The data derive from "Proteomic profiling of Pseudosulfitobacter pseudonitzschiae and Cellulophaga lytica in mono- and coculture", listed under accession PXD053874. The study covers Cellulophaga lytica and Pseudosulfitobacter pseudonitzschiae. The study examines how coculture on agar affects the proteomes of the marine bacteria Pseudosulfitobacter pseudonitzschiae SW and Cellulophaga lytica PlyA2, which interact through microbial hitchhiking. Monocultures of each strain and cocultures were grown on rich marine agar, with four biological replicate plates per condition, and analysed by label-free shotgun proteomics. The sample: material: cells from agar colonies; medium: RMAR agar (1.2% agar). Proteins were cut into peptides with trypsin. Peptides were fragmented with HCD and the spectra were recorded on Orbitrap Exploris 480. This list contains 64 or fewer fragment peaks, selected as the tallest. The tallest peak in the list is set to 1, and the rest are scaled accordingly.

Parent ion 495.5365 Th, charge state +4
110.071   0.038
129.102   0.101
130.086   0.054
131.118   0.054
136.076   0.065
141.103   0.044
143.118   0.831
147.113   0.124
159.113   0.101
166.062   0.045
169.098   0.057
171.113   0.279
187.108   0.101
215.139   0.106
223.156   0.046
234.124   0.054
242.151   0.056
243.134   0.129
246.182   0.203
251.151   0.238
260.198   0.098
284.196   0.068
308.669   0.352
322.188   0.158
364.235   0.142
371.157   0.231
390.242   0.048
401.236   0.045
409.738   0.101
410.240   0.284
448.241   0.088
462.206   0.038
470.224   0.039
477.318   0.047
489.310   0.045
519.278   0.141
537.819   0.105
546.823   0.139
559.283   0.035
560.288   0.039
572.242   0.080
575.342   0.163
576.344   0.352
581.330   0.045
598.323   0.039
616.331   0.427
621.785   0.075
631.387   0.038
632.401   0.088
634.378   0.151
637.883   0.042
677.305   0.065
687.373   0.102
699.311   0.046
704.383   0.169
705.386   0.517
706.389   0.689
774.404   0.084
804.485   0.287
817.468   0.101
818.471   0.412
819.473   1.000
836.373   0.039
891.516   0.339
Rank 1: LHILGKLTDTISAPASDVK (near certain, 99%)
PTMs: none | Formula: C88H151N23O28 | Precursor mass error: +3.5 ppm | Explained intensity: 27% | Bonds covered: 11 of 18 | Protein: Polyribonucleotide nucleotidyltransferase (pnp, F0RB86)
Ion assignments: 110.071 is imm(H); 129.102 is y1-H2O; 130.086 is y1-NH3; 147.113 is y1; 223.156 is a2; 246.182 is y2; 251.151 is b2; 308.669 is y6²⁺; 364.235 is b3; 371.157 is internal PASD; 448.241 is y4; 470.224 is internal PASDV; 477.318 is b4; 519.278 is y5; 537.819 is b10-H2O²⁺; 546.823 is b10²⁺; 598.323 is y6-H2O; 616.331 is y6; 637.883 is b12-H2O²⁺; 687.373 is y7; 774.404 is y8
Another precursor seems to contribute: GIIESVELK/2 at m/z 494.29, with 171.113 is b2; 260.198 is y2; 284.196 is b3; 575.342 is y5; 704.383 is y6; 817.468 is y7